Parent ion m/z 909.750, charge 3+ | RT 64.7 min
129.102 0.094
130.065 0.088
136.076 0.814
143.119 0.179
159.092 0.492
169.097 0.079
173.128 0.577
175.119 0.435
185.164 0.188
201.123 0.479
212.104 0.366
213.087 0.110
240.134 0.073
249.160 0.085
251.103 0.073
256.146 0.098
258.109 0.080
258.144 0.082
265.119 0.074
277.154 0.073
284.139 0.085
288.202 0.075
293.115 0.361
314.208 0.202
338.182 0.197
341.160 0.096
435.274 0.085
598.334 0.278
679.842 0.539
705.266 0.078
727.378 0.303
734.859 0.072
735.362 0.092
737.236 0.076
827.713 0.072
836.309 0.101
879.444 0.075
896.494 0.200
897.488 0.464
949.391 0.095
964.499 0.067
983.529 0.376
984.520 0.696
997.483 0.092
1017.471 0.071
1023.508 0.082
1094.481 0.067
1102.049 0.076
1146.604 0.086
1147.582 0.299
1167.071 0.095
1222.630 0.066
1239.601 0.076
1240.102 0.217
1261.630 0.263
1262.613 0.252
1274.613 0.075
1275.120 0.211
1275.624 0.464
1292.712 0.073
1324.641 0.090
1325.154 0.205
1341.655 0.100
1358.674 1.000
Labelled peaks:
136.076  imm. Y
159.092  imm. W
175.119  y1
212.104  internal PN
240.134  internal SGL-H2O
249.160  internal LY-CO
251.103  internal YS
258.109  internal EQ
258.144  internal SGL
265.119  internal YE-CO
277.154  internal LY
288.202  y2
293.115  internal YE
435.274  y3
598.334  y4
679.842  y11^2
705.266  b6
727.378  y5
734.859  y12-H2O^2
735.362  y12-NH3^2
836.309  b7
897.488  y7
949.391  b8
984.520  y8
1147.582  y9
1261.630  y10
1341.655  y11-NH3
1358.674  y11
Proposed peptide: VDSGC[Carbamidomethyl]WMLYEQPNYSGLQ[Deamidated]YFLR
Match probability: 99%
Modified residues: carbamidomethylation on C5 and deamidation on Q18 | Chemical formula: C124H175N29O37S2 | Backbone bonds with an ion: 13 of 21 | Protein: Gamma-crystallin D (CRYGD, P07320) | Residues: 38-59 | Observed mass: 2726.228 Da | Order not fixed by the main ion series: V1-W6, Y9-Q11, G16-L17

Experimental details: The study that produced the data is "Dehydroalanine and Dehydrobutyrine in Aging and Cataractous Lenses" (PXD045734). Species sampled: Homo sapiens. Sample conditions: material: lens fiber cells; extract: urea-insoluble fraction; lens region: inner nucleus. The proteins were cleaved with trypsin. Instrument and fragmentation method: Q Exactive, HCD.